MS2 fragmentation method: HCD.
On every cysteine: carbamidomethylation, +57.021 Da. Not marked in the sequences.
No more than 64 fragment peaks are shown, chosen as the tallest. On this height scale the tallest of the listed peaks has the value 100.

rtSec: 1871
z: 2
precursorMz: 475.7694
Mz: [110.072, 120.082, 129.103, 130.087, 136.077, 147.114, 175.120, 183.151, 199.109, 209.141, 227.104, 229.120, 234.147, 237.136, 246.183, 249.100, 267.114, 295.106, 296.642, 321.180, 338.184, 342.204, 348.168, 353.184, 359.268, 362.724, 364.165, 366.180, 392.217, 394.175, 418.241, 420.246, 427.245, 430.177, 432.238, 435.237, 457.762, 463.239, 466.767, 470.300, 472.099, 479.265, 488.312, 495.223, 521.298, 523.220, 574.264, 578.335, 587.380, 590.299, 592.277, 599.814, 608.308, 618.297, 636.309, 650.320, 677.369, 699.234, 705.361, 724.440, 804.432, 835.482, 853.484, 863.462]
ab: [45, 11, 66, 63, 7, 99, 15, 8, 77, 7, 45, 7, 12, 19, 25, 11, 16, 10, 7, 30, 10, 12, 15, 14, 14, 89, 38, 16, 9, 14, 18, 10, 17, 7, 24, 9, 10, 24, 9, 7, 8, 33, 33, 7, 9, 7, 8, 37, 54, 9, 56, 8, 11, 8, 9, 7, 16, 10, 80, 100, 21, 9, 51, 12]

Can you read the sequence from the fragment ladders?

Neutral precursor mass: 949.524 Da, from m/z 475.7694 at charge 2+.

y-ion ladder, read starting at the C-terminus, from H2O plus a proton (19.018):
y1 147.114: +128.096 = K
y2 246.183: +99.069 = V
y3 359.268: +113.085 = L/I
y4 488.312: +129.044 = E
y5 587.380: +99.068 = V
y6 724.440: +137.060 = H
y7 853.484: +129.044 = E
The whole peptide (MH+) lies 97.05 above the last y ion, matching P

b fragments, read from the N-terminus, starting with one proton (1.007):
b2 227.104: +226.097 = a gap that may be E + P (this step gives no order)
b3 364.165: +137.061 = H
b5 592.277: +228.112 = a gap that may be D + L/I, or E + V, or M + P (this step gives no order)
b6 705.361: +113.084 = L/I
b7 804.432: +99.071 = V
Gap between the last b ion and the whole peptide (MH+, less water): 128.09 = K

The match is PEHVELVK (calculated mass 949.523 Da). The mass differences alone cannot distinguish L from I.

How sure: confident
Peak assignments:
- y1, 147.114
- y2, 246.183
- y3, 359.268
- y4, 488.312
- y5, 587.380
- y6, 724.440
- y6²⁺, 362.724
- y7, 853.484
- y7²⁺, 427.245
- b2, 227.104
- b3, 364.165
- b5, 592.277
- b5²⁺, 296.642
- b6, 705.361
- b6²⁺, 353.184
- b7, 804.432
- y1-H2O, 129.103
- y1-NH3, 130.087
- y4-H2O, 470.300
- y7-H2O²⁺, 418.241
- b5-H2O, 574.264
- a2, 199.109
- a6, 677.369
- precursor-H2O²⁺, 466.767
- HV-CO internal, 209.141
- VE internal, 229.120
- HV internal, 237.136
- VEL internal, 342.204
- EHV-H2O internal, 348.168
- EHV internal, 366.180
- HVEL internal, 479.265
- EHVE internal, 495.223
- immonium H, 110.072